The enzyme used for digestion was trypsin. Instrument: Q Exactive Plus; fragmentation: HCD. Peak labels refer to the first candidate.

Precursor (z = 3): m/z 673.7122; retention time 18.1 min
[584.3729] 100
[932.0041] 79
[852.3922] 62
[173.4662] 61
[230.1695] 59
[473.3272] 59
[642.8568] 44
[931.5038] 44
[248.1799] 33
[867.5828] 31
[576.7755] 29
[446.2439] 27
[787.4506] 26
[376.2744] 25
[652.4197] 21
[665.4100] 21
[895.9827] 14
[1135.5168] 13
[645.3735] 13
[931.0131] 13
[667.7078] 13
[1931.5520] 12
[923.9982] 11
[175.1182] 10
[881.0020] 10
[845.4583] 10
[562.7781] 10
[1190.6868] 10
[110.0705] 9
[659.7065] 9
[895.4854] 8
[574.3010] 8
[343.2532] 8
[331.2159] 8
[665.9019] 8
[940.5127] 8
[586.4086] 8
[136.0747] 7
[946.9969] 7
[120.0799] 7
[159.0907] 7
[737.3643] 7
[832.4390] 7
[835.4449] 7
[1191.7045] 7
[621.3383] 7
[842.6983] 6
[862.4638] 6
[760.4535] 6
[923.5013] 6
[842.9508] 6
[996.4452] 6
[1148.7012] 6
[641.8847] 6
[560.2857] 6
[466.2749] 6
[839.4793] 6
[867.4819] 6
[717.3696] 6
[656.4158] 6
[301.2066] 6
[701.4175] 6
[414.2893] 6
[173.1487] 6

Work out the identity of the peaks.
Y immonium (136.0747); cleaved tag (230.1695); b1 (331.2159); y1 (376.2744); b2 (446.2439); y2 (473.3272); b3 (574.3010); b8^2+ (576.7755); y9^2+ (584.3729); y3 (586.4086); y10^2+ (641.8847); prec-H2O^3+ (667.7078); b11^2+ (717.3696); b4 (737.3643); y12^2+ (787.4506); b5 (852.3922); y6 (867.5828); b7 (996.4452); b8-NH3 (1135.5168)

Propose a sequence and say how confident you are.
(tmt)-TDQYDGSRPLALPK(tmt) 99%

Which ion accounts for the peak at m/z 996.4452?
m/z 996.4452 is assigned as b7, that is, the first 7 residues (TDQYDGS), charge 1+.

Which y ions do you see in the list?
y1, y2, y3, y6, y9, y10 and y12.